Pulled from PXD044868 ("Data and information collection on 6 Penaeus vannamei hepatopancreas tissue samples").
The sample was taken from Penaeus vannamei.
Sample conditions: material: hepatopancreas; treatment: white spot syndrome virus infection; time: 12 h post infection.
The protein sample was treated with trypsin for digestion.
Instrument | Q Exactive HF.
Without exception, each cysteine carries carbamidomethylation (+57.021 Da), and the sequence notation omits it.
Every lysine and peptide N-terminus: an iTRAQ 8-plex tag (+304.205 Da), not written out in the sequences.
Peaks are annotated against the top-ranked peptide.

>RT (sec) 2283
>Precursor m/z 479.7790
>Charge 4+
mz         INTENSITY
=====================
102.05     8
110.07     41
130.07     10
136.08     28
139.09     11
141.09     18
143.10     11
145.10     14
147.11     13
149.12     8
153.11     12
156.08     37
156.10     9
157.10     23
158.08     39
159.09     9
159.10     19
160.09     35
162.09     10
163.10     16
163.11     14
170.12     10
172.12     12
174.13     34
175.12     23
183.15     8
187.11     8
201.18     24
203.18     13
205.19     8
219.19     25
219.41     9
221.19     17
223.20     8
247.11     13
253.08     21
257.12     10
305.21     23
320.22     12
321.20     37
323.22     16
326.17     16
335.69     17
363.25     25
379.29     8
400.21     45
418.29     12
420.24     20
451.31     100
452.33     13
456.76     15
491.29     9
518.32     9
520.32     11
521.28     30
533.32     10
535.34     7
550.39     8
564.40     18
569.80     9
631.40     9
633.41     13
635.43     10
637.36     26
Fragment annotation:
102.05	imm. E
110.07	imm. H
326.17	int(PLD)
335.69	b3²⁺
400.21	b4²⁺
420.24	b1
451.31	y1
456.76	b5²⁺
521.28	b6²⁺
533.32	b2
550.39	y2
569.80	b7²⁺
First choice: DIHEIEPLDVK [0.99]
Monoisotopic mass: 1915.0876 Da
Share of listed intensity explained: 28%
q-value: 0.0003
Protein: Putative microtubule-associated protein futsch (C7M84_015400, A0A3R7SM39)